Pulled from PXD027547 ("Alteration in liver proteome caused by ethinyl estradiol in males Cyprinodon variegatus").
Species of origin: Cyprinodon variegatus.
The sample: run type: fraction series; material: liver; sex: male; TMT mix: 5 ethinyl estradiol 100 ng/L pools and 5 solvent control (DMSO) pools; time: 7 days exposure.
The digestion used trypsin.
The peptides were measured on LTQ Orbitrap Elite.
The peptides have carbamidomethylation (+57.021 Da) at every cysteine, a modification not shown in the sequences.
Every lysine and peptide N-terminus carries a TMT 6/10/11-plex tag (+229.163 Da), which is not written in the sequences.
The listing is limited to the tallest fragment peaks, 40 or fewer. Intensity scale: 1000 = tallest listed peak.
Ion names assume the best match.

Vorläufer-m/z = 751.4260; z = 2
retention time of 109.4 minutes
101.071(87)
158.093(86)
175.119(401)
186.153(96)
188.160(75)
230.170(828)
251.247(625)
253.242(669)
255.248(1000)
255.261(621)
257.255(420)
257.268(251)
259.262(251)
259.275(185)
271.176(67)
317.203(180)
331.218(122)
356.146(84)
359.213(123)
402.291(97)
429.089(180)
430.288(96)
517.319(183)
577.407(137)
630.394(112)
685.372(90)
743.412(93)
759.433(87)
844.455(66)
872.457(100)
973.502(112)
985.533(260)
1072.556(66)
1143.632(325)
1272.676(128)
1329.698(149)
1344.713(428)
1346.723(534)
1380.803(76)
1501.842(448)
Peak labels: {"175.119": "y(1)+ +R", "630.394": "y(5)+", "759.433": "y(6)+ +E", "985.533": "y(8)+ +PE", "1072.556": "y(9)+ +S", "317.203": "b(1)+ +S", "430.288": "b(2)+ +L", "517.319": "b(3)+ +S", "743.412": "b(5)+ +PE", "872.457": "b(6)+ +E", "973.502": "b(7)+ +T", "158.093": "y(1)-NH3+", "271.176": "y(2)-NH3+", "402.291": "a(2)+", "1501.842": "p+", "101.071": "Imm-Q", "230.170": "whole tag"}
Candidate: SLSPEETLQLR
Confidence: 0.99
Elemental formula: C62[13C]4H113N16[15N]O22
Monoisotopic mass: 1500.8351 Da
Bond coverage: 7 of 10
From protein: Unconventional myosin-Id (A0A3Q2DSM8)
Protein positions: 791-801
Protein's organism: Cyprinodon variegatus
Observed mass: 1500.837 Da
Order taken from the database: P4-E5, L8-L10